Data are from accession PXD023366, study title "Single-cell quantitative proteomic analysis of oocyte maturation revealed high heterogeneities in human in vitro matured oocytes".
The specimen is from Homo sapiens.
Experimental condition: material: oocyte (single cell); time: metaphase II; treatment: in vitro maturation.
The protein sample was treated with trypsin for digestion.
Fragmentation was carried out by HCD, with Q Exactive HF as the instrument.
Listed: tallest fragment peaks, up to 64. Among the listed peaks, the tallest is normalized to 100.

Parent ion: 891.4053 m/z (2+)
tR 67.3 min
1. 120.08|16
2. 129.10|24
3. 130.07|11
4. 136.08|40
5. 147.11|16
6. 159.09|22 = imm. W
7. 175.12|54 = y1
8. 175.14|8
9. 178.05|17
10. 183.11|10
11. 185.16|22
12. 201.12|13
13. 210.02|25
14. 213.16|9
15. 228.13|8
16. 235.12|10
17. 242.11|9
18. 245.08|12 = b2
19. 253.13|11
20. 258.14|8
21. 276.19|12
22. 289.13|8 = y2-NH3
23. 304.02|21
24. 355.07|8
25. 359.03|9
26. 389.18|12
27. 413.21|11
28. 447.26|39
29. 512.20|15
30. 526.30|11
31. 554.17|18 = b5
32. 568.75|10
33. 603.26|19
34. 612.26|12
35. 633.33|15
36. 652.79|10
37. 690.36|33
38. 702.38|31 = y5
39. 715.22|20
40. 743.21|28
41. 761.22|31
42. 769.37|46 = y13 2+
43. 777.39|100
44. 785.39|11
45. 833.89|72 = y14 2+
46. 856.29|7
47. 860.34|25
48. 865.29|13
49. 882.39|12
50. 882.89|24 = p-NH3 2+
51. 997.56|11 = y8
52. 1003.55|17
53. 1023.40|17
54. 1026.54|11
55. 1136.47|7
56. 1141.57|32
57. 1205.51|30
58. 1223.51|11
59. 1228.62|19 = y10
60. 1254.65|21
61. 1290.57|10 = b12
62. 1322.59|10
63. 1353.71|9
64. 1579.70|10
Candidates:
1) DESAEAC[Carbamidomethyl]PVVPLWMR + a sodium ion in place of a proton (+21.982 Da) (site open) (0.90)
Organism: Homo sapiens